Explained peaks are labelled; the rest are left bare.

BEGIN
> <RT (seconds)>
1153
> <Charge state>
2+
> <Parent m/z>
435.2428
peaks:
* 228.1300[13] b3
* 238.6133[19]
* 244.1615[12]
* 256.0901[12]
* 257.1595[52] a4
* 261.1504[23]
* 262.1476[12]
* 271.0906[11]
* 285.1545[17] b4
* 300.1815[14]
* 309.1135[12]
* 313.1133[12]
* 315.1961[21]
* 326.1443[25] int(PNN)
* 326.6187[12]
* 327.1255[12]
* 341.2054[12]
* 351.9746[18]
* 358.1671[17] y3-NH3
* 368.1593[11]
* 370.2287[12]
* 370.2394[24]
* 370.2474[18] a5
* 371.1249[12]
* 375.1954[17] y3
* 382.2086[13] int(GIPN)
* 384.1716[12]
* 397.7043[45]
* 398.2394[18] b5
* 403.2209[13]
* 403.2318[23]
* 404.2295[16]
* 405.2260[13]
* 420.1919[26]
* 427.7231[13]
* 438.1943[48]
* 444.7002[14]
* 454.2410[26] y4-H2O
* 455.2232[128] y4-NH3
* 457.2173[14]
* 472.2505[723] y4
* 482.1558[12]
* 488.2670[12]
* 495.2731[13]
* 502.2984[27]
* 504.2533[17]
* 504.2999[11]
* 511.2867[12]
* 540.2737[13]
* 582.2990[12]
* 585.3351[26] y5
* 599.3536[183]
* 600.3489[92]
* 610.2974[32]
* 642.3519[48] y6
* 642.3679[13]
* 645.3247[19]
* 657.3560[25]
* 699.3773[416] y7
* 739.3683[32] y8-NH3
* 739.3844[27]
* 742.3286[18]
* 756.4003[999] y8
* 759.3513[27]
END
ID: IGGGIPNNK (secure)
Chemical formula: C37H64N12O12 | Theoretical neutral mass: 868.4767 Da | Error: -6.5 ppm | Backbone bonds with an ion: 6 of 8 | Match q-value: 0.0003 | Order taken from the database: N7-K9

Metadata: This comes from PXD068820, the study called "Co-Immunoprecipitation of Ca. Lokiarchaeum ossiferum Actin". Sample species: Candidatus Lokiarchaeum ossiferum. The sample: material: formaldehyde-crosslinked cell lysate; treatment: IgG beads (control); extract: immunoprecipitation, on-bead digest. The protease here was trypsin. Source instrument: timsTOF HT.